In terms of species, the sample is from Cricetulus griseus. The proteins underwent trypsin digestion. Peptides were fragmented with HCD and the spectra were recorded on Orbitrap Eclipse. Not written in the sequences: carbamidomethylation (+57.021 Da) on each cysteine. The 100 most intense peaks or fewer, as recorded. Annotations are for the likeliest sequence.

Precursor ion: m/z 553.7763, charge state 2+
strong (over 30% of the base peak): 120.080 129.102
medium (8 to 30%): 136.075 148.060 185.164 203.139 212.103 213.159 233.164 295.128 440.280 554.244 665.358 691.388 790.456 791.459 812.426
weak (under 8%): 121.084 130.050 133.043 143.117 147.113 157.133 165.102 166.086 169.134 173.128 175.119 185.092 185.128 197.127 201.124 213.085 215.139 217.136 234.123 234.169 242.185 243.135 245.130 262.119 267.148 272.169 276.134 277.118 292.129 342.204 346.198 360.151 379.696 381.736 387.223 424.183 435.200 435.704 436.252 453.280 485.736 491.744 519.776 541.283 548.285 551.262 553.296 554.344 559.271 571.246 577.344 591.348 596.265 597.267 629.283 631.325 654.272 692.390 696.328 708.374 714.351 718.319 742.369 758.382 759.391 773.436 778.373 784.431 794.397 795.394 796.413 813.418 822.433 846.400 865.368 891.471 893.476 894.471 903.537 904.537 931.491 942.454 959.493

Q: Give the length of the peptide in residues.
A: A total of 9 residues.

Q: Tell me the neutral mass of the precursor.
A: Subtract 1.00728 from the m/z and multiply the result by 2: 1105.538 Da.

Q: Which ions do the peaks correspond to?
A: 148.060: y1 | 295.128: y2 | 654.272: y5 | 865.368: y7 | 242.185: b2 | 453.280: b4 | 665.358: b6 | 812.426: b7 | 959.493: b8 | 130.050: y1-H2O | 277.118: y2-H2O | 424.183: y3-H2O | 436.252: b4-NH3 | 795.394: b7-NH3 | 784.431: a7 | 360.151: PDF internal | 571.246: PNPDF internal | 718.319: PNPDFF internal | 120.080: imm(F) | 121.084: imm(F) isotope

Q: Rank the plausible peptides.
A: KIPNPDFFE
How sure: high

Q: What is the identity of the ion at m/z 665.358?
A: The identity of the m/z 665.358 peak is b6: the first 6 residues (KIPNPD), charge 1+.

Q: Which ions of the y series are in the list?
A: y1, y2, y5 and y7.

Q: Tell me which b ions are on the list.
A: b2, b4, b6, b7 and b8.

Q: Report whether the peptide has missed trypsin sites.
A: Missed cleavages: 1; C-terminal to K1.